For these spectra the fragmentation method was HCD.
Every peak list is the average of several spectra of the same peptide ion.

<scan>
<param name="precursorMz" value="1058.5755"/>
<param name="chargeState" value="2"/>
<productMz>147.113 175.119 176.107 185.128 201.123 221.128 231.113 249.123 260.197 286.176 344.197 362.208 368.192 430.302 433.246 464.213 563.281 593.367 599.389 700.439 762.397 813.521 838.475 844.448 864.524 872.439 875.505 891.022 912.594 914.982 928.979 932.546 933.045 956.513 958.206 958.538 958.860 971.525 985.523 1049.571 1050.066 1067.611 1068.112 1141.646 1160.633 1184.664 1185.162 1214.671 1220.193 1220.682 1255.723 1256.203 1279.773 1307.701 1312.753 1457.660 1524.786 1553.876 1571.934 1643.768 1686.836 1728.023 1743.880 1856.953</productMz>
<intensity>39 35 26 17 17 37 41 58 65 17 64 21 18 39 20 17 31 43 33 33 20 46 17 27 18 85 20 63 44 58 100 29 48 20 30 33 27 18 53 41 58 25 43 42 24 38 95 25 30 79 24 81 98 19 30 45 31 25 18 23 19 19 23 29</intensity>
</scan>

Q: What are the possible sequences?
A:
* YGDKVSALRGIFSEYGLLK (high, 99%)

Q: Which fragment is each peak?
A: y1 at 147.113; y2 at 260.197; y4 at 430.302; y5 at 593.367; y8 at 956.513; y14 at 1553.876; y16^2+ at 891.022; b4 at 464.213; b5 at 563.281; b11 at 1160.633; b12 at 1307.701; b14^2+ at 762.397; b15 at 1686.836; b16 at 1743.880; b16^2+ at 872.439; b17 at 1856.953; b17^2+ at 928.979; b18^2+ at 985.523; prec-H2O^2+ at 1049.571; prec-NH3^2+ at 1050.066

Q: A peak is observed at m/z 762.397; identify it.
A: Peak m/z 762.397 -> b14^2+: the first 14 residues (YGDKVSALRGIFSE), charge 2+.

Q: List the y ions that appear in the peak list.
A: y1, y2, y4, y5, y8, y14 and y16.

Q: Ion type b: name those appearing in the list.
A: b4, b5, b11, b12, b14, b15, b16, b17 and b18.

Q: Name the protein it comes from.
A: Adenylosuccinate lyase (purB, P0AB89), residues 16 to 34.